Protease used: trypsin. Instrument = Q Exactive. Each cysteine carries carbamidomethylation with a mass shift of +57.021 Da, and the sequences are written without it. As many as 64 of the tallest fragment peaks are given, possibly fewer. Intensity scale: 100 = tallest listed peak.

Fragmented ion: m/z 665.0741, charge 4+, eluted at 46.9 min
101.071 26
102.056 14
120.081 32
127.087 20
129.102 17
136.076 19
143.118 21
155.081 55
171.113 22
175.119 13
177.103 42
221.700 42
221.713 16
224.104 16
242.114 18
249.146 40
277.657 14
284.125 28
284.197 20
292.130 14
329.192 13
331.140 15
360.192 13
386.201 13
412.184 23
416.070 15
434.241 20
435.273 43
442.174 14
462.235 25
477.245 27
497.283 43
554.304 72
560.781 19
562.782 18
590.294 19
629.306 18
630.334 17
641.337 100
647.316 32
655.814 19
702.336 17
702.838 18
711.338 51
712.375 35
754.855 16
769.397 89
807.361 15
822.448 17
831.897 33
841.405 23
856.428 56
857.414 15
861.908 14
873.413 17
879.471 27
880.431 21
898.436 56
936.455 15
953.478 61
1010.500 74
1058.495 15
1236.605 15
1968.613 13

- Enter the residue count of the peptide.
  It has 30 residues.

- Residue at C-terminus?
  R, that is, arginine.

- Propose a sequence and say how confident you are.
  GFSGLQGPPGPPGSPGEQGPSGASGPAGPR
Match probability: 0.99
Not ruled out: none

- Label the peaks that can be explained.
  y_1 at 175.119; y_3 at 329.192; y_5 at 497.283; y_5++ at 249.146; y_6 at 554.304; y_6++ at 277.657; y_7 at 641.337; y_8 at 712.375; y_9 at 769.397; y_10 at 856.428; y_11 at 953.478; y_11++ at 477.245; y_12 at 1010.500; y_16++ at 711.338; y_17++ at 754.855; y_19++ at 831.897; y_20++ at 880.431; b_3 at 292.130; b_5 at 462.235; b_6 at 590.294; b_7 at 647.316; b_10 at 898.436; b_14 at 1236.605; y_11-NH3 at 936.455; y_13-H2O++ at 560.781; y_16-H2O++ at 702.336; y_16-NH3++ at 702.838; b_4-H2O at 331.140; b_7-H2O at 629.306; a_2 at 177.103; a_5 at 434.241; int GP-CO at 127.087; int GL-CO at 143.118; int GP at 155.081; int GL at 171.113; int PGS-H2O at 224.104; int PGS at 242.114; int PGE at 284.125; int SGLQ at 386.201; int PGEQ at 412.184; imm Q at 101.071; imm E at 102.056; imm F at 120.081

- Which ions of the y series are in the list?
  y1, y3, y5, y6, y7, y8, y9, y10, y11, y12, y16, y17, y19 and y20.